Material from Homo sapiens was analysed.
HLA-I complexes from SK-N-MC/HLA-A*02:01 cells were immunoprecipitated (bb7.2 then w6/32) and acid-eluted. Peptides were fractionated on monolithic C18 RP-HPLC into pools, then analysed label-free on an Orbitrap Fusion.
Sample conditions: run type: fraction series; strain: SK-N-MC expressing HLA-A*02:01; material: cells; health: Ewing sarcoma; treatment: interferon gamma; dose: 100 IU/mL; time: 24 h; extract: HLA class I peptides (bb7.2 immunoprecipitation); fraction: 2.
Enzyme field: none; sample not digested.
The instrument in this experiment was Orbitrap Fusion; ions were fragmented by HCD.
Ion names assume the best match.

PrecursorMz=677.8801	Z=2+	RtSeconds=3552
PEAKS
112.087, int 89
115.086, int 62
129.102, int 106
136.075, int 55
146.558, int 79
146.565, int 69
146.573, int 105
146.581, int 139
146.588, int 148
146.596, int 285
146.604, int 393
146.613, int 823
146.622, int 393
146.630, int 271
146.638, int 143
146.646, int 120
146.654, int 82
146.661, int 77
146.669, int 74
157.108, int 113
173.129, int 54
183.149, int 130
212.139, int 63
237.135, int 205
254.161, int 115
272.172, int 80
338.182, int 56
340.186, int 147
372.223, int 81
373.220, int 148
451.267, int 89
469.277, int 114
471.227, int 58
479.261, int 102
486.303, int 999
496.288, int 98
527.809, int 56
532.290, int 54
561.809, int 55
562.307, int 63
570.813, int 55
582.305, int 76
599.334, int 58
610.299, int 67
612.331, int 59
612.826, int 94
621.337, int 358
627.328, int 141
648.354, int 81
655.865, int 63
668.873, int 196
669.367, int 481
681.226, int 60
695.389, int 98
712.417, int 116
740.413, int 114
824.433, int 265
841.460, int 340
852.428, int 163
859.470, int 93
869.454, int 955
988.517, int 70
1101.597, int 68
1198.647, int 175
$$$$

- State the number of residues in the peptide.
  Its length is 11 residues.

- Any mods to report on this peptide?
  None.

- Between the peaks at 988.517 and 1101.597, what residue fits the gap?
  That is a gap of 113.080, so it matches leucine or isoleucine (L/I) (residue mass 113.084).

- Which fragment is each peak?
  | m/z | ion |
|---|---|
| 486.303 | y4 |
| 859.470 | y7 +MIE |
| 988.517 | y8 +E |
| 1101.597 | y9 +L |
| 1198.647 | y10 +P |
| 254.161 | b2 +RP |
| 496.288 | b4 +LE |
| 627.328 | b5 +M |
| 740.413 | b6 +I |
| 869.454 | b7 +E |
| 561.809 | b9(2+) +PR |
| 612.331 | b10(2+) +T |
| 372.223 | y3-17 |
| 469.277 | y4-17 |
| 841.460 | y7-18 |
| 237.135 | b2-17 |
| 479.261 | b4-17 |
| 610.299 | b5-17 |
| 852.428 | b7-17 |
| 599.334 | a5 |
| 712.417 | a6 |
| 668.873 | precursor-18(2+) |
| 669.367 | precursor-17(2+) |
| 340.186 | int. PLE |
| 471.227 | int. PLEM |
| 112.087 | immonium R-17 |
| 562.307 | b9(2+) 13C |

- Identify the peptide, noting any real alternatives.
  RPLEMIEPRTL (high, 99%)

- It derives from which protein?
  Small ribosomal subunit protein uS9 (RPS16, P62249), residues 37 to 47.